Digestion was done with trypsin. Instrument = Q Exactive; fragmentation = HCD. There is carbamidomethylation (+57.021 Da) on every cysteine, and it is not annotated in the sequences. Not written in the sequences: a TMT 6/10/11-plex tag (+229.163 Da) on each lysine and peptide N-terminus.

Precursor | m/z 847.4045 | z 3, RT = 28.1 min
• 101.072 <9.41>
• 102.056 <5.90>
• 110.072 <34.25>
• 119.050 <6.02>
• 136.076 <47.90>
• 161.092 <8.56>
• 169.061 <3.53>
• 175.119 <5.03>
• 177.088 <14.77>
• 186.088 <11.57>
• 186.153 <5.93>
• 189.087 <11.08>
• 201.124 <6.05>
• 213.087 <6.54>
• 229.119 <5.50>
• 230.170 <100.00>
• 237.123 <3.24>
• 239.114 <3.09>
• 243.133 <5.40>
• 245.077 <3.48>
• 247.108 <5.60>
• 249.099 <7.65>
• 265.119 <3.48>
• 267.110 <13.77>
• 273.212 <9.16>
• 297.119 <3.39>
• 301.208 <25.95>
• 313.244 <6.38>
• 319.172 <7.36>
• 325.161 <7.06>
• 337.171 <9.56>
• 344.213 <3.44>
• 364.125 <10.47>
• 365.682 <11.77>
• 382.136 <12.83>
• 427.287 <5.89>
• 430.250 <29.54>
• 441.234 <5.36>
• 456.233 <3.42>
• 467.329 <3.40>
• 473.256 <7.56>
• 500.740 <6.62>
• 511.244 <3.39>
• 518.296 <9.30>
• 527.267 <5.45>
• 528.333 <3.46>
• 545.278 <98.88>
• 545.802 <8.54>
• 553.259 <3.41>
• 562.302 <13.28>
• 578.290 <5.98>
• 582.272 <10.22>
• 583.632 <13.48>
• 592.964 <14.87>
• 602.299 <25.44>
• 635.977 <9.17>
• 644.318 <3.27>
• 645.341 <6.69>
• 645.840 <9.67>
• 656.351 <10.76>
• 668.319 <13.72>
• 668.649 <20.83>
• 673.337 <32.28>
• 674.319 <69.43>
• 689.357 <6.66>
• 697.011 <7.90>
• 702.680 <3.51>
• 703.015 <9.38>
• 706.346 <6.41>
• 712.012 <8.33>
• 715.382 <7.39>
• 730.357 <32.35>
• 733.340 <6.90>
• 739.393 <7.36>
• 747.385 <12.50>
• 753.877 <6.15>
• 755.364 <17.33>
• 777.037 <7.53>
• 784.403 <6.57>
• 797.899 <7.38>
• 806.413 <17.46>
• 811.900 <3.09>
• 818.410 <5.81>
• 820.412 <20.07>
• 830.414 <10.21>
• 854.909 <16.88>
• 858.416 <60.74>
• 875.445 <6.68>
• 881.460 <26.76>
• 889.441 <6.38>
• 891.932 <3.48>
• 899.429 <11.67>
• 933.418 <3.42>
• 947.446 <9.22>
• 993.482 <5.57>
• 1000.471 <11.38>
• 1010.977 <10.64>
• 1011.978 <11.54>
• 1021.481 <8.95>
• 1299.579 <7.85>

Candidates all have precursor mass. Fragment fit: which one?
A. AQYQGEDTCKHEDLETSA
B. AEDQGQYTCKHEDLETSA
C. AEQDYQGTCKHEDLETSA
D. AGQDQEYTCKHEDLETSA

B (AEDQGQYTCKHEDLETSA). b and y ions with a match: 5 for A, 10 for B, 7 for C and 6 for D.

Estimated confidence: 99%
Assigned peaks: 101.072 [imm(Q)], 102.056 [imm(E)], 110.072 [imm(H)], 136.076 [imm(Y)], 177.088 [y2+], 230.170 [whole tag], 273.212 [a1+], 301.208 [b1+], 364.125 [int HED-H2O], 382.136 [int HED], 430.250 [b2+], 527.267 [b3-H2O+], 545.278 [b3+], 645.341 [a4+], 673.337 [b4+], 730.357 [b5+], 739.393 [int KHED], 784.403 [int CKHE], 811.900 [b10-NH3++], 820.412 [b10++], 858.416 [b6+], 993.482 [a7+], 1010.977 [b13++], 1021.481 [b7+]